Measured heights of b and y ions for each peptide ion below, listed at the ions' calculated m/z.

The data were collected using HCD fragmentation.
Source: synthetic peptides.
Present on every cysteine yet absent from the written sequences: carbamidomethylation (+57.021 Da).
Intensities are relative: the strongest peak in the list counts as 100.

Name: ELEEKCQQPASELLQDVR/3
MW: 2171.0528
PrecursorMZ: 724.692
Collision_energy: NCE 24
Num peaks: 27
175.12 16 y1
243.13 29 b2
274.19 21 y2
372.18 8 b3
389.21 10 y3
517.27 36 y4
523.23 30 b8^2
564.31 98 y10^2
607.28 12 b10^2
630.36 60 y5
650.80 10 b11^2
692.36 17 y12^2
743.44 34 y6
771.86 14 b13^2
828.40 9 b14^2
836.43 18 y14^2
872.48 17 y7
892.43 7 b15^2
900.95 9 y15^2
917.40 8 b7
949.94 9 b16^2
959.52 87 y8
965.47 40 y16^2
1030.55 16 y9
1045.46 43 b8
1127.61 100 y10
1300.58 7 b11

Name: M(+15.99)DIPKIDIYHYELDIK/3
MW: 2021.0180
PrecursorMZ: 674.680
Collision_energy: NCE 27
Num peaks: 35
147.11 22 y1
260.20 95 y2
263.07 29 b2
375.22 3 y3
376.15 37 b3
415.21 1 b7^2
459.24 10 y7^2
471.75 1 b8^2
488.31 4 y4
540.77 4 y8^2
597.31 11 y9^2
601.30 2 b5
617.35 5 y5
621.81 13 b10^2
654.83 2 y10^2
703.34 7 b11^2
711.37 4 y11^2
714.39 1 b6
767.87 10 b12^2
775.42 4 y12^2
780.41 17 y6
823.94 66 y13^2
829.41 10 b7
880.49 7 y14^2
881.92 100 b14^2
917.47 9 y7
938.00 3 y15^2
938.46 7 b15^2
942.50 4 b8
1080.54 3 y8
1105.56 9 b9
1193.62 1 y9
1242.62 2 b10
1308.65 2 y10
1421.73 2 y11

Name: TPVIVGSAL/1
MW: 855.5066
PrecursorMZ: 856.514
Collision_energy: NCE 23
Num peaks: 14
199.11 2 b2
203.14 1 y2
290.17 1 y3
298.18 19 b3
347.19 2 y4
411.26 64 b4
446.26 28 y5
510.33 100 b5
559.34 26 y6
567.35 33 b6
654.38 40 b7
658.41 3 y7
725.42 78 b8
755.47 2 y8

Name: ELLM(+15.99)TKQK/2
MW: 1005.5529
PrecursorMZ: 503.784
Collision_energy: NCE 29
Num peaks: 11
147.11 21 y1
243.13 20 b2
275.17 12 y2
326.18 2 y5^2
356.22 3 b3
382.72 25 y6^2
403.27 7 y3
439.26 11 y7^2
503.25 100 b4
651.35 24 y5
764.43 36 y6

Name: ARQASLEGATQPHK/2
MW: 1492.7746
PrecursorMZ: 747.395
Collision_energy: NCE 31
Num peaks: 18
147.11 7 y1
228.15 10 b2
284.17 10 y2
381.22 83 y3
427.24 5 b4
442.73 4 b9^2
493.26 9 b10^2
605.81 4 b12^2
610.33 6 y5
674.34 30 b13^2
738.39 90 y7
756.40 19 b7
867.43 4 y8
884.46 8 b9
985.51 11 b10
1067.55 4 y10
1113.56 100 b11
1347.68 5 b13

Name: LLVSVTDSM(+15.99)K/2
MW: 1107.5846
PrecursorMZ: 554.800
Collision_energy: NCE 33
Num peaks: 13
147.11 18 y1
227.18 100 b2
294.15 6 y2
326.24 8 b3
381.18 11 y3
413.28 2 b4
496.21 6 y4
498.26 5 y9^2
597.25 25 y5
696.32 15 y6
783.36 52 y7
882.42 52 y8
995.51 5 y9

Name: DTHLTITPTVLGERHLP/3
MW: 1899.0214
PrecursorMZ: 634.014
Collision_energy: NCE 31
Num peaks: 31
116.07 97 y1
217.08 4 b2
229.15 21 y2
354.14 88 b3
391.71 8 b7^2
411.24 16 y7^2
440.23 4 b8^2
460.77 7 y8^2
467.22 49 b4
490.76 6 b9^2
522.31 7 y4
540.29 5 b10^2
559.82 38 y10^2
568.27 32 b5
610.34 16 y11^2
651.36 12 y5
666.89 7 y12^2
681.36 24 b6
708.38 100 y6
717.41 23 y13^2
767.91 17 b14^2
773.95 19 y14^2
782.40 45 b7
821.46 79 y7
836.44 65 b15^2
892.99 20 b16^2
920.53 20 y8
980.50 18 b9
1021.58 11 y9
1079.57 6 b10
1118.63 30 y10

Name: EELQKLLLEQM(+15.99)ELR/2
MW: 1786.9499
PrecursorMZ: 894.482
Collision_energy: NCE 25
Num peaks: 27
175.12 16 y1
259.09 20 b2
288.20 19 y2
372.18 15 b3
417.25 8 y3
500.24 26 b4
564.28 12 y4
628.33 22 b5
644.87 25 y10^2
692.34 37 y5
708.90 29 y11^2
741.41 69 b6
765.44 64 y12^2
821.38 74 y6
829.96 23 y13^2
854.50 54 b7
934.47 86 y7
967.58 34 b8
1047.55 100 y8
1096.62 36 b9
1160.63 92 y9
1288.73 37 y10
1371.72 3 b11
1416.79 10 y11
1500.76 7 b12
1529.87 1 y12
1613.85 7 b13

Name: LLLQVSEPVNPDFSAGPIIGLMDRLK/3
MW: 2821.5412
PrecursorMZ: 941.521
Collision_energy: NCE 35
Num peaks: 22
147.11 12 y1
227.18 100 b2
260.20 4 y2
340.26 17 b3
416.30 17 y3
468.32 13 b4
531.32 8 y4
567.39 6 b5
662.37 11 y5
775.45 9 y6
832.47 36 y7
865.47 18 y16^2
922.49 10 y17^2
945.55 19 y8
1020.55 26 y19^2
1128.59 6 y21^2
1155.69 16 y10
1212.71 24 y11
1283.75 13 y12
1370.78 17 y13
1517.85 10 y14
1729.93 19 y16

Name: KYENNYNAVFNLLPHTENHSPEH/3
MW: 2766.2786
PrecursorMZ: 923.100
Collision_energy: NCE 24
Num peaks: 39
156.08 50 y1
285.12 4 y2
292.17 5 b2
382.17 37 y3
421.21 5 b3
469.20 10 y4
499.22 4 b8^2
548.76 8 b9^2
592.76 100 y10^2
606.26 4 y5
649.29 14 b5
649.30 14 y11^2
679.31 27 b11^2
705.84 5 y12^2
720.31 3 y6
735.85 52 b12^2
762.86 7 y13^2
792.40 10 b13^2
836.40 10 y14^2
885.93 6 y15^2
909.45 9 b15^2
921.45 4 y16^2
926.40 4 b7
950.40 10 y8
959.98 4 b16^2
978.47 6 y17^2
997.44 8 b8
1060.00 5 y18^2
1087.46 5 y9
1096.51 17 b9
1150.05 12 b19^2
1174.05 4 y20^2
1184.51 69 y10
1193.56 21 b20^2
1238.57 7 y21^2
1243.57 3 b10
1297.59 6 y11
1306.61 12 b22^2
1320.10 8 y22^2

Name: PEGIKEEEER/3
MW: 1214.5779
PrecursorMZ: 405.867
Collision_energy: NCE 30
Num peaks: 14
175.12 41 y1
227.10 29 b2
284.12 34 b3
304.16 41 y2
327.68 8 b6^2
397.21 12 b4
410.20 63 y6^2
433.20 29 y3
466.74 8 y7^2
495.25 64 y8^2
559.77 66 y9^2
562.25 55 y4
691.29 100 y5
819.38 51 y6

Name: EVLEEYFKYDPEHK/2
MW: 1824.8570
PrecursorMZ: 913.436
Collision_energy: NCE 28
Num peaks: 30
147.11 5 y1
229.12 20 b2
284.17 27 y2
342.20 10 b3
413.21 2 y3
471.24 8 b4
510.27 100 y4
600.29 8 b5
601.29 2 b9^2
613.80 1 y9^2
625.29 9 y5
678.32 7 y10^2
742.84 8 y11^2
763.35 6 b6
788.36 17 y6
799.38 19 y12^2
840.38 13 b13^2
848.91 4 y13^2
910.42 5 b7
916.45 14 y7
1038.51 2 b8
1063.52 18 y8
1201.58 4 b9
1226.58 15 y9
1316.60 50 b10
1355.63 9 y10
1484.67 10 y11
1542.70 11 b12
1597.75 4 y12
1679.76 3 b13

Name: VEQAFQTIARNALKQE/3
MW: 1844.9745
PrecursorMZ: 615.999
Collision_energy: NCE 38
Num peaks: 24
148.06 13 y1
229.12 100 b2
276.12 46 y2
357.18 31 b3
404.21 54 y3
428.21 8 b4
429.74 4 y7^2
465.26 8 y8^2
517.30 8 y4
521.80 6 y9^2
572.33 15 y10^2
588.34 3 y5
636.36 23 y11^2
702.38 4 y6
709.89 9 y12^2
745.41 9 y13^2
809.44 3 y14^2
858.48 11 y7
929.52 32 y8
1042.60 25 y9
1143.65 69 y10
1271.71 24 y11
1418.78 13 y12
1489.81 6 y13